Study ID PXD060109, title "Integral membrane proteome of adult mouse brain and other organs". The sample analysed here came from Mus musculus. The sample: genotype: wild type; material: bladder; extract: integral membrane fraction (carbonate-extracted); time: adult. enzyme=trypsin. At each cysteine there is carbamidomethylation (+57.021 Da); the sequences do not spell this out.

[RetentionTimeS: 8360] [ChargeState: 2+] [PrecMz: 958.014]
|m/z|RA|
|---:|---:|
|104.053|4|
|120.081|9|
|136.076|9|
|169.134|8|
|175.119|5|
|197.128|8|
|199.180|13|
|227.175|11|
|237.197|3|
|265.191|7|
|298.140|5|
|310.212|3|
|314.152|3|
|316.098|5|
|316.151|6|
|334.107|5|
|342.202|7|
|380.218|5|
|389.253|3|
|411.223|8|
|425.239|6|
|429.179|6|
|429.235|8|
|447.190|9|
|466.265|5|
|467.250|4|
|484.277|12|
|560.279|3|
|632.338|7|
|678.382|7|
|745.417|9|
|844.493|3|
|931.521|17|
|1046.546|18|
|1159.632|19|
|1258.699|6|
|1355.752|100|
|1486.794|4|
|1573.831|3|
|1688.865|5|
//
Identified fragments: 175.119 = y1, 389.253 = y3, 632.338 = y5, 745.417 = y6, 844.493 = y7, 931.521 = y8, 466.265 = y8^2, 1046.546 = y9, 1159.632 = y10, 1258.699 = y11, 1355.752 = y12, 678.382 = y12^2, 1486.794 = y13, 1573.831 = y14, 1688.865 = y15, 227.175 = b2, 342.202 = b3, 429.235 = b4, 560.279 = b5, 411.223 = b4-18, 199.180 = a2, 169.134 = internal PV-28, 197.128 = internal PV, 298.140 = internal LDS-18, 310.212 = internal PVL, 316.098 = internal DSM-18, 316.151 = internal LDS, 334.107 = internal DSM, 425.239 = internal PVLD, 447.190 = internal LDSM, 104.053 = immonium M
Rank 1: ILDSMPVLDSVLNETLR
Confidence: 99%
Modified residues: none; Formula: C83H143N21O28S; Matched intensity: 84%; Neutral mass: 1914.013 Da; Stretches of unproven order: N13-E14, T15-L16